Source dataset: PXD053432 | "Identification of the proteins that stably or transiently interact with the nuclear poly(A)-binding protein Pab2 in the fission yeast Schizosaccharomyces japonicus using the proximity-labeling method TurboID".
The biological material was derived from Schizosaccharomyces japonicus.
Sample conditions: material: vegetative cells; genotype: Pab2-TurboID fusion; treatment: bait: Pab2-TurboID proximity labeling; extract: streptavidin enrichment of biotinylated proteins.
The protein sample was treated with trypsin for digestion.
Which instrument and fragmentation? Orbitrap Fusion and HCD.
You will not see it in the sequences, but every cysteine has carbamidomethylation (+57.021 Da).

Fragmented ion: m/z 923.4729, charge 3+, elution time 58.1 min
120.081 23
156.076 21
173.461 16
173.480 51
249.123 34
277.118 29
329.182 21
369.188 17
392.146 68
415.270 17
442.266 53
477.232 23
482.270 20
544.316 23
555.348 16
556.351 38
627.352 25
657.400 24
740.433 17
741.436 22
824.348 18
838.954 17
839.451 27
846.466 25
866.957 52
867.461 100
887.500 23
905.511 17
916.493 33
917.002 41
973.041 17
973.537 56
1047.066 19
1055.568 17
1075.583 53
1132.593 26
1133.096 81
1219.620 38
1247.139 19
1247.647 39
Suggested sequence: FEDIDGFLVGGASLKPEFHNIINVH
Confidence: 90%
Modified residues: none | Monoisotopic mass: 2767.3970 Da | Share of listed intensity explained: 46% | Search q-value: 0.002 | Species: Schizosaccharomyces japonicus | Cleavage: one end was not made by the enzyme | Order taken from the database: F1-E2, D5-F7, G10-K15, P16-F18, H19-I21, N23-V24
Annotation: y1 156.076; y3 369.188; y4 482.270; y7 846.466; y10 1219.620; y16^2 866.957; y17^2 916.493; y18^2 973.041; y21^2 1132.593; b2 277.118; b3 392.146; b7 824.348; a2 249.123; int. GASL 329.182; Imm-F 120.081; y16^2+i 867.461; y17^2+i 917.002